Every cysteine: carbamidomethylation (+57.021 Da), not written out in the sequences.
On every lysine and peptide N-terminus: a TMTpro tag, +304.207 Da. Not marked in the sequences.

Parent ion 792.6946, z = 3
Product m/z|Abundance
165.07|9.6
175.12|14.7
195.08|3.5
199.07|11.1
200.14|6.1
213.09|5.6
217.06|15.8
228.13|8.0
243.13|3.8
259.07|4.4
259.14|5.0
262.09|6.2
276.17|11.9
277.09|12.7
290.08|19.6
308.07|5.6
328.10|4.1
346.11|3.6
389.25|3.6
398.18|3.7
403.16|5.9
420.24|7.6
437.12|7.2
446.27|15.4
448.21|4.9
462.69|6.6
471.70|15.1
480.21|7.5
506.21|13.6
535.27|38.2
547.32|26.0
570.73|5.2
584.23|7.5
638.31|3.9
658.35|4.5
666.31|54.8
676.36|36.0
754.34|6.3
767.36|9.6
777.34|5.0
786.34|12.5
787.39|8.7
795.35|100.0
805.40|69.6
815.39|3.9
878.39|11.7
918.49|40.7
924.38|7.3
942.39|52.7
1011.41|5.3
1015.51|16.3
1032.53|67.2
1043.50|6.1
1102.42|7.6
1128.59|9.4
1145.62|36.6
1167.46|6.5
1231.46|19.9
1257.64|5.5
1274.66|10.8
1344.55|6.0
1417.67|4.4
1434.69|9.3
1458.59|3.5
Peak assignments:
ion	m/z
y1 +R	175.12
y2 +T	276.17
y3 +L	389.25
y4 +G	446.27
y5 +T	547.32
y6 +E	676.36
y7 +E	805.40
y8 +L	918.49
y9 +N	1032.53
y10 +L	1145.62
y11 +E	1274.66
y12 +C	1434.69
b1 +D	420.24
b2 +D	535.27
b3 +M	666.31
b4 +E	795.35
b5 +M[Oxidation]	942.39
b6 +C	1102.42
b7 +E	1231.46
b8 +L	1344.55
b9 +N	1458.59
y2-NH3	259.14
y6-H2O	658.35
y7-H2O	787.39
y9-NH3	1015.51
y10-NH3	1128.59
y11-NH3	1257.64
y12-NH3	1417.67
b4-H2O	777.34
b5-CH4SO	878.39
b5-H2O	924.38
b7-CH4SO	1167.46
a3	638.31
a4	767.36
internal LN-CO	200.14
internal LN	228.13
internal EL	243.13
internal EM[Oxidation]-H2O	259.07
internal CE-CO	262.09
internal EM[Oxidation]	277.09
internal CE	290.08
internal M[Oxidation]C	308.07
internal CEL	403.16
internal EM[Oxidation]C	437.12
Match: DDMEM[Oxidation]CELNLEETGLTR, near certain
Chemical formula: C89[13C]7H159N23[15N]2O38S3
Theoretical neutral mass: 2375.0616 Da
Mass error: +0.2 ppm
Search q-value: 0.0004
Precursor neutral mass: 2375.062 Da

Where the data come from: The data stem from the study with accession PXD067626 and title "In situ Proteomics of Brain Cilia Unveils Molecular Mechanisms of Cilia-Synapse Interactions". Biological source: Mus musculus. Recorded for this sample: extract: streptavidin-enriched biotinylated proteins; fraction: fraction 1. The digest was prepared with trypsin. The peptide ions were fragmented by HCD.